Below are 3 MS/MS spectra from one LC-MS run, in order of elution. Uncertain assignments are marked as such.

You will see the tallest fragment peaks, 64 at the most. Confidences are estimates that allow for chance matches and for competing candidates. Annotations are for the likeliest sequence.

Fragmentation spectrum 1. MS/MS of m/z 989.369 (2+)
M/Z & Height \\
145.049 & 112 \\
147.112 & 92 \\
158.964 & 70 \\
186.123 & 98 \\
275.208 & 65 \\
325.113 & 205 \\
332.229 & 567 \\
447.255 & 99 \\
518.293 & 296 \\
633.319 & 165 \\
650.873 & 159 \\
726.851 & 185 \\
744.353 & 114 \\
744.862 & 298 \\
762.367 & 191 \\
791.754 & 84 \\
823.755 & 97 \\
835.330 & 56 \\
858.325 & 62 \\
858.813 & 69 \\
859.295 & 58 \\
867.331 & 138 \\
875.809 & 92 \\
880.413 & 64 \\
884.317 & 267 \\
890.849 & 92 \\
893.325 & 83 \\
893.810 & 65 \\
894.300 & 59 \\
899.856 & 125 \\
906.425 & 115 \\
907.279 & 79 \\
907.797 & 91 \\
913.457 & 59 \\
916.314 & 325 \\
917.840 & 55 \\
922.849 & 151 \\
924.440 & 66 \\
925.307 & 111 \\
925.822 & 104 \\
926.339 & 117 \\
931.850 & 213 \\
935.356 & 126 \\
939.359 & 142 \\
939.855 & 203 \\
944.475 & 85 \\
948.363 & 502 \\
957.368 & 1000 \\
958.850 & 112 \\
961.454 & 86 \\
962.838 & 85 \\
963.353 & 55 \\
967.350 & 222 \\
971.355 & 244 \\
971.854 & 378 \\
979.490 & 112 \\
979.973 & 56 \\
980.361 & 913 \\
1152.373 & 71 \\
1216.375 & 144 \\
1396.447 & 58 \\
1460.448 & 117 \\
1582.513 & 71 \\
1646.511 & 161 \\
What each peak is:
ion	m/z
y1	147.112
y2	275.208
y3	332.229
y4	447.255
y5	518.293
y6	633.319
y7	762.367
y16++	867.331
y17++	931.850
b11	1216.375
b13	1460.448
b15	1646.511
b17++	916.314
y7-H2O	744.353
y16-CH4SO++	835.330
y16-H2O++	858.325
y16-NH3++	858.813
y17-CH4SO++	899.856
y17-H2O++	922.849
b11-CH4SO	1152.373
b13-CH4SO	1396.447
b15-CH4SO	1582.513
b17-NH3++	907.797
prec-CH4SO++	957.368
prec-H2O++	980.361
Peptide call: DEGQAEATNM(ox)DEDADGKK plus a calcium ion in place of two protons (+37.947 Da), site not determined
Assignment confidence: 0.90
Measured neutral mass: 1976.723 Da

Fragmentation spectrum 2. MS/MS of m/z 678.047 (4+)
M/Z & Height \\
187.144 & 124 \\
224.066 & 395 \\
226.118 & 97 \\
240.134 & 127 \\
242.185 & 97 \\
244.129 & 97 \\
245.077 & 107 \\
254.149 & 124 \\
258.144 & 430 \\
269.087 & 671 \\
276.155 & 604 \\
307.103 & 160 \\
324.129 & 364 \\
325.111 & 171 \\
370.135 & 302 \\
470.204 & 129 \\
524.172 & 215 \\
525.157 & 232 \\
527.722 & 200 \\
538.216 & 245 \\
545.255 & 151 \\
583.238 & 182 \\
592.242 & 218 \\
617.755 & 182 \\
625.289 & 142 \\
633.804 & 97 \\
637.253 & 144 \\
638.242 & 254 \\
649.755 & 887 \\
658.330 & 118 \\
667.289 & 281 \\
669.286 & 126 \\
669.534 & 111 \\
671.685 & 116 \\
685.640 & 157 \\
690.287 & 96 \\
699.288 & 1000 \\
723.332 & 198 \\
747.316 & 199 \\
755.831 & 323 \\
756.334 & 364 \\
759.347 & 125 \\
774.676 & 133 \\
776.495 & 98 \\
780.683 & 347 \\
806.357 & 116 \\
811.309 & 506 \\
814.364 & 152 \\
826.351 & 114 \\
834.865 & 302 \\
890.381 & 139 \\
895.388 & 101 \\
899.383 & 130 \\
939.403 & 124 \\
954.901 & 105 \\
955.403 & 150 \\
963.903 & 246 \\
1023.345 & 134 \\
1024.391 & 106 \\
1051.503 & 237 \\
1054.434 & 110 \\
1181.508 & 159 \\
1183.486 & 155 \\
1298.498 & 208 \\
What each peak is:
ion	m/z
y2	276.155
y4	538.216
y7	811.309
y8	939.403
y8++	470.204
y9	1054.434
y9++	527.722
y10	1183.486
y10++	592.242
y11	1298.498
y11++	649.755
y12++	699.288
y13++	755.831
y14++	806.357
y15++	834.865
y16++	899.383
y17++	963.903
y18+++	685.640
y19+++	723.332
y21+++	780.683
y22+++	814.364
b3	269.087
b4	370.135
y2-H2O	258.144
y10-H2O++	583.238
y11-CH4SO++	617.755
y12-CH4SO++	667.289
y12-H2O++	690.287
y13-NH3++	747.316
y15-NH3++	826.351
y16-H2O++	890.381
y17-H2O++	954.901
y17-NH3++	955.403
b6-H2O	524.172
b6-NH3	525.157
b7-H2O	637.253
b7-NH3	638.242
b12-H2O	1181.508
int(IK)	242.185
int(DK)	244.129
int(DE)	245.077
y13++ iso1	756.334
Peptide call: D(-h2o)GNTGDIKEEGTLVDEDKGTDM(ox)DEK
Assignment confidence: 0.75
Competing matches: DGNTGD(-h2o)IKEEGTLVDEDKGTDM(ox)DEK (0.05); something else (0.20)
These differ only in where the modification sits.
Measured neutral mass: 2708.159 Da

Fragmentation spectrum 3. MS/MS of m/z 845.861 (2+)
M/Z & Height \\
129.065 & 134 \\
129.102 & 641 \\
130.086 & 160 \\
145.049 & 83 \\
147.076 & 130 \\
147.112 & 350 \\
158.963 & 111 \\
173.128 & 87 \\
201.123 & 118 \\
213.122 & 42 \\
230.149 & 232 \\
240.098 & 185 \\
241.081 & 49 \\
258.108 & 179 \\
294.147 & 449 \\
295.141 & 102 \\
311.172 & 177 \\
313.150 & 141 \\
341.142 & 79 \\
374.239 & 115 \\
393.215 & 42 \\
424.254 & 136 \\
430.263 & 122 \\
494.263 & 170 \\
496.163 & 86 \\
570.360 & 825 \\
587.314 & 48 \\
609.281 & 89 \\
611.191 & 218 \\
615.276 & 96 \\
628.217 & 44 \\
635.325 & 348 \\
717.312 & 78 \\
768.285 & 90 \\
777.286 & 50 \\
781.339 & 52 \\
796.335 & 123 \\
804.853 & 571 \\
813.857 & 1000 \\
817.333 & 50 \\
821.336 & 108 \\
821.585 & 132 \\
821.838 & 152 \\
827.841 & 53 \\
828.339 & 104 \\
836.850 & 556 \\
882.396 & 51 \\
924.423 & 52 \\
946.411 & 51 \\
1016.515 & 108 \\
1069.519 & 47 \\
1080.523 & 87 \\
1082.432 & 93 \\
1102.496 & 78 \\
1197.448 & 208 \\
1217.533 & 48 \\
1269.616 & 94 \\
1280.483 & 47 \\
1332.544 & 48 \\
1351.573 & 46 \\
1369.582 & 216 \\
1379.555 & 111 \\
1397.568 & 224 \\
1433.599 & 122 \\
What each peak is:
ion	m/z
y1	147.112
y2	294.147
y3	393.215
y4	494.263
y5	609.281
y8	924.423
y10	1080.523
y11	1217.533
y12	1332.544
y13	1433.599
y13++	717.312
y14++	781.339
b2	258.108
b5	611.191
b10	1082.432
b11	1197.448
b13	1397.568
y1-H2O	129.102
y1-NH3	130.086
y2-CH4SO	230.149
y4-CH4SO	430.263
b2-H2O	240.098
b2-NH3	241.081
b3-H2O	341.142
b12-H2O	1280.483
b13-H2O	1379.555
prec-CH4SO++	813.857
prec-H2O++	836.850
Peptide call: EQTDDGVSVEDTVM(ox)K with a sodium ion in place of a proton (+21.982 Da); the site is not settled
Assignment confidence: 0.90
Measured neutral mass: 1689.707 Da

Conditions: Species: Arabidopsis thaliana. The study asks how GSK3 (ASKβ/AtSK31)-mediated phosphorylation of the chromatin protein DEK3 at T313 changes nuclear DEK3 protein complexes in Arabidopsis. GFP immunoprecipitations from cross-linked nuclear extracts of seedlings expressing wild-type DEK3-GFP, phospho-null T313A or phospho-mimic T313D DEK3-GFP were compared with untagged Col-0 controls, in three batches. Peptides were generated by digestion with trypsin. Instrument used: Q Exactive. Fragmentation used: HCD.